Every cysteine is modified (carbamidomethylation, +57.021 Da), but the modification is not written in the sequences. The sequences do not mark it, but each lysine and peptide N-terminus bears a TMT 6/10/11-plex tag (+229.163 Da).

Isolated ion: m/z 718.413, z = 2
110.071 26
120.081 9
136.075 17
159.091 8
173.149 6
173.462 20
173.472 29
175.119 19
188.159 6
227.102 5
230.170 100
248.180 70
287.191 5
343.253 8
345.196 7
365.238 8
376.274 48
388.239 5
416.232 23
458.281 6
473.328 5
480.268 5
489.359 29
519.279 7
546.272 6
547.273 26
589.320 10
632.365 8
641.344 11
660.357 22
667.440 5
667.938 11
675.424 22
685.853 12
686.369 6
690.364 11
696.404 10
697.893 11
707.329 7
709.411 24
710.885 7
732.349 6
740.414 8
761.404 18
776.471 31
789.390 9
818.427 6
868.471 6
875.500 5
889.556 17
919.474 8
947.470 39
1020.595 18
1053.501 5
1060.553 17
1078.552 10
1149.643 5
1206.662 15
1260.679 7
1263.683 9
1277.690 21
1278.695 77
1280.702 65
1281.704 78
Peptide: GEMLTGELK [0.99]
Modified residues: only the fixed ones; Elemental formula: C57[13C]8H112N12[15N]2O19S; Matched intensity: 41%; Protein match: Tryptophan--tRNA ligase, cytoplasmic (CTHT_0061760, G0SFE5); Location: 366-374; Order not fixed by the main ion series: none
Annotation:
376.274: y1
489.359: y2
675.424: y4
776.471: y5
889.556: y6
1020.595: y7
1149.643: y8
287.191: b1
416.232: b2
547.273: b3
660.357: b4
761.404: b5
818.427: b6
947.470: b7
1060.553: b8
388.239: a2
519.279: a3
632.365: a4
919.474: a7
709.411: p-H2O 2+
230.170: cleaved tag

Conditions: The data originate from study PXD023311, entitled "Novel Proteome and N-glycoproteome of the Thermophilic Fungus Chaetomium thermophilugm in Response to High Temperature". Origin (species): Thermochaetoides thermophila. Sample conditions: strain: CGMCC 3.17990; material: mycelium; medium: CCM medium; time: 3 days growth; temperature: 30, 50 and 55 °C mixed in one TMT set; fraction: 16. enzyme=trypsin. The measurements used Q Exactive Plus as the mass spectrometer and HCD for fragmentation.